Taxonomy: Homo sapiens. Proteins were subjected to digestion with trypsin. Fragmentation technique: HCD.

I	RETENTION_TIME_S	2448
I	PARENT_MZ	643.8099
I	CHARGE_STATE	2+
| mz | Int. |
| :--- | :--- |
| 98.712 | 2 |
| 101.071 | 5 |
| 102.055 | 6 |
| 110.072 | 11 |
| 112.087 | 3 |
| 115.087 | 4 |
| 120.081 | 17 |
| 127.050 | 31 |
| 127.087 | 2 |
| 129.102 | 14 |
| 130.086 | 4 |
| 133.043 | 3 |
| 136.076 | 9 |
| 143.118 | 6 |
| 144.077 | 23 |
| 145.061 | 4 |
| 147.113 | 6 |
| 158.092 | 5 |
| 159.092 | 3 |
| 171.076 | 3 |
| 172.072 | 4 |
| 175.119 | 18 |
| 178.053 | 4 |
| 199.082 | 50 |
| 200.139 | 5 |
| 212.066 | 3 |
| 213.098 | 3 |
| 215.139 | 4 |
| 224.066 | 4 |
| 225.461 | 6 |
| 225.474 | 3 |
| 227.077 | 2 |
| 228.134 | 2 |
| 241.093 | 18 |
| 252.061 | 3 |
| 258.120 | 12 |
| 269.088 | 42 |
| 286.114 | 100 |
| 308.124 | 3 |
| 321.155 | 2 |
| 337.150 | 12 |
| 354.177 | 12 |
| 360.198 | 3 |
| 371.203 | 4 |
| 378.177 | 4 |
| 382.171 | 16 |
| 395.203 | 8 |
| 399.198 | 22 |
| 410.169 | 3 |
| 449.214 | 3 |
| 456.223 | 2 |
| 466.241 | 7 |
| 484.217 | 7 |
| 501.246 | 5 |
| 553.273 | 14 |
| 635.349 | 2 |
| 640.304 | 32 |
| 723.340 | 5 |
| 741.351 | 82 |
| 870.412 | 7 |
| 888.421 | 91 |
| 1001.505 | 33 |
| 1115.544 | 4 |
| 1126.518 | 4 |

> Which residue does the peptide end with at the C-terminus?
Arginine, R.

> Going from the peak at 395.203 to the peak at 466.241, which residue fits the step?
The two peaks differ by 71.038; this matches alanine (A), residue mass 71.037.

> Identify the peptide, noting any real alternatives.
[+57.0215]-NNLFTSSAGYR
Chance of being right: 0.85

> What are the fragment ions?
175.119 y1
395.203 y3
466.241 y4
553.273 y5
640.304 y6
741.351 y7
888.421 y8
1001.505 y9
1115.544 y10
172.072 b1
286.114 b2
399.198 b3
158.092 y1-NH3
321.155 y2-NH3
378.177 y3-NH3
449.214 y4-NH3
723.340 y7-H2O
870.412 y8-H2O
269.088 b2-NH3
382.171 b3-NH3
144.077 a1
258.120 a2
371.203 a3
200.139 int(NL-CO)
228.134 int(NL)
112.087 imm. R-NH3
120.081 imm. F
136.076 imm. Y

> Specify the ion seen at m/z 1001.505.
The peak at m/z 1001.505 is assigned to y9, which represents the last 9 residues (LFTSSAGYR), charge 1+.

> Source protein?
Collagen alpha-3(VI) chain (COL6A3, P12111), residues 534 to 544.